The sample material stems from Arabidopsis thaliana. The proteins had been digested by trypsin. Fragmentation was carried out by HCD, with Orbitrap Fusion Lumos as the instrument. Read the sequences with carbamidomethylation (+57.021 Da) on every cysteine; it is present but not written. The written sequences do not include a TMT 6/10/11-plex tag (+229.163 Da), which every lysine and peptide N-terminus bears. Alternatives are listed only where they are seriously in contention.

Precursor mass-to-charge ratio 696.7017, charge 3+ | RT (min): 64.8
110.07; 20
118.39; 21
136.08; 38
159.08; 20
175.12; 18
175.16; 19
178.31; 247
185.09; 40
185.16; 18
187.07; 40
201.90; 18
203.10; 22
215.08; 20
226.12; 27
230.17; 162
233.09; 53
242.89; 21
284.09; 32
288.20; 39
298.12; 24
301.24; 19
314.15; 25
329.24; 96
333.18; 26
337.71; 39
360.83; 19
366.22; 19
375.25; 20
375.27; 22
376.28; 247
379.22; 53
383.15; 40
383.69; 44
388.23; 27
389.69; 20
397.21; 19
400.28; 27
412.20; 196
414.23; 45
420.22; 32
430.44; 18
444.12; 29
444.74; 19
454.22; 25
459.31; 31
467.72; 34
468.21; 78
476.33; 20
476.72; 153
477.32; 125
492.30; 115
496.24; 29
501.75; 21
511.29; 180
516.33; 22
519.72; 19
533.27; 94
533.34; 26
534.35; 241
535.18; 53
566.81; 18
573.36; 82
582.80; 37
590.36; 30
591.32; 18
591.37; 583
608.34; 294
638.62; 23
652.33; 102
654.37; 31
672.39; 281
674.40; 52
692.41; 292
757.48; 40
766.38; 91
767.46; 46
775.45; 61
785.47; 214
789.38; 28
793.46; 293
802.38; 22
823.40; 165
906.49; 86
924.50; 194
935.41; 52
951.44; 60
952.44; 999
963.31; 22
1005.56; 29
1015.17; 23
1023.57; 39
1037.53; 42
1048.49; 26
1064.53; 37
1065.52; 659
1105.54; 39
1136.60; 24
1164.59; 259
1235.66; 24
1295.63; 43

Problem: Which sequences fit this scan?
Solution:
- VYCNGELVMTTGGTK (0.99)

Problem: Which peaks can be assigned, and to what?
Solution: imm Y = 136.08, int(TG) = 159.08, int(TT-H2O) = 185.09, int(GE) = 187.07, int(TT) = 203.10, int(MT-H2O) = 215.08, tag ion = 230.17, int(MT) = 233.09, a1 = 301.24, b1 = 329.24, y5-H2O^2 = 337.71, y1 = 376.28, y6-H2O^2 = 388.23, y2-H2O = 459.31, y2 = 477.32, b2 = 492.30, y3-H2O = 516.33, y3 = 534.35, y4-H2O = 573.36, y4 = 591.37, b3 = 652.33, y5-H2O = 674.40, y5 = 692.41, b4 = 766.38, y6-H2O = 775.45, y6 = 793.46, b5 = 823.40, y7-H2O = 906.49, y7 = 924.50, b6-NH3 = 935.41, b6 = 952.44, y8-H2O = 1005.56, y8 = 1023.57, a7 = 1037.53, b7-NH3 = 1048.49, b7 = 1065.52, a8 = 1136.60, b8 = 1164.59, b9 = 1295.63

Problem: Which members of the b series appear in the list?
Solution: b1, b2, b3, b4, b5, b6, b7, b8 and b9.

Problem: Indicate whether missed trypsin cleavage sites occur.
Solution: It has none.

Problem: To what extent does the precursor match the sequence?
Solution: Taking 696.7005 as the calculated m/z, the error equals +1.7 ppm.